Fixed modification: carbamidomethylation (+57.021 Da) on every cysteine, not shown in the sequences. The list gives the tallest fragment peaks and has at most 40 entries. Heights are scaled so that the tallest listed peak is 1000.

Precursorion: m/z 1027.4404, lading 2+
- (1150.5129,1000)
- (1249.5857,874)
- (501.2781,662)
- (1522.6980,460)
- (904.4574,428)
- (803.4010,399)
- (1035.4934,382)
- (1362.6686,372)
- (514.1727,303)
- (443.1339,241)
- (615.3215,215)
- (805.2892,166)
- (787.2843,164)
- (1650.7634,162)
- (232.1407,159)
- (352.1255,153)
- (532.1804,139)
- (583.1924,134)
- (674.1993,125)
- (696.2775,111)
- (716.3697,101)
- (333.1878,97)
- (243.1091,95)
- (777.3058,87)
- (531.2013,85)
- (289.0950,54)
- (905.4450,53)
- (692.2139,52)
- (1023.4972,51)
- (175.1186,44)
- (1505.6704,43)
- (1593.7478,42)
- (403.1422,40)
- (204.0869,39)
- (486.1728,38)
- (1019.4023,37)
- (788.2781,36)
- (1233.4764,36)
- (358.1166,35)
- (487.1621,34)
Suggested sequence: EGGCGACIVDMTSTNPATGR
Confidence: 0.99
Mods: only the fixed ones
Cleavages seen: 15 of 19
Protein match: Uncharacterized protein (NEZAVI_LOCUS11714, A0A9P0HJH1)
Taxon: Nezara viridula
What each peak is: [(1150.5129, "y11"), (1249.5857, "y12"), (501.2781, "y5"), (1522.6980, "y14"), (904.4574, "y9"), (803.4010, "y8"), (1035.4934, "y10"), (1362.6686, "y13"), (514.1727, "b6-H2O"), (443.1339, "b5-H2O"), (615.3215, "y6"), (805.2892, "b8"), (787.2843, "b8-H2O"), (1650.7634, "y16"), (232.1407, "y2"), (532.1804, "b6"), (674.1993, "b7-H2O"), (716.3697, "y7"), (333.1878, "y3"), (777.3058, "a8"), (289.0950, "int. CGA"), (692.2139, "b7"), (175.1186, "y1"), (1505.6704, "y14-NH3"), (1593.7478, "y15"), (1019.4023, "b10"), (1233.4764, "b12-H2O")]

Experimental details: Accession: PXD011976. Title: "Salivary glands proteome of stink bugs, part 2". The sample was taken from Nezara viridula. The sample: material: salivary glands; sex and stage: mature female; extract: soluble protein extract, trypsin digest. Cleavage enzyme: trypsin. Instrument | Q Exactive Plus.